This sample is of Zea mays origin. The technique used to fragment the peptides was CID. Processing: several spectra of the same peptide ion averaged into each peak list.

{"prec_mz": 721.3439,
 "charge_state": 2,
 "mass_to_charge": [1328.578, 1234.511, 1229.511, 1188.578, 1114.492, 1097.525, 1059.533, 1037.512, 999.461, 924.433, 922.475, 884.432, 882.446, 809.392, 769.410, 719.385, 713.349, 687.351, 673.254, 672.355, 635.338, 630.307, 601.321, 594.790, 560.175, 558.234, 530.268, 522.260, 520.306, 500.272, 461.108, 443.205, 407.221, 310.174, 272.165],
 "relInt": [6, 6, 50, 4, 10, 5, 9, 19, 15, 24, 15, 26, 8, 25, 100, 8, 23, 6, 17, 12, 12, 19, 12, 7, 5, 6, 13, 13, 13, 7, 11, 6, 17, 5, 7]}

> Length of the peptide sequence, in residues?
Length: 13 residues.

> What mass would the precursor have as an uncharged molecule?
The m/z less the proton mass (1.00728), all multiplied by 2, is 1440.673 Da.

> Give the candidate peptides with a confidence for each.
LVDDDDPATDLPR
Match probability: 99%

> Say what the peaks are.
y2 272.165; b3-H2O 310.174; b4 443.205; int DDDD 461.108; y4 500.272; b5 558.234; y5 601.321; y6 672.355; b6 673.254; y7 769.410; y8 884.432; y9 999.461; y10 1114.492; y11 1229.511; y12 1328.578

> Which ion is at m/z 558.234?
Ion b5 is the peak at m/z 558.234: the first 5 residues (LVDDD), charge 1+.

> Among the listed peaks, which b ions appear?
b4, b5 and b6.

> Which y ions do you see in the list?
y2, y4, y5, y6, y7, y8, y9, y10, y11 and y12.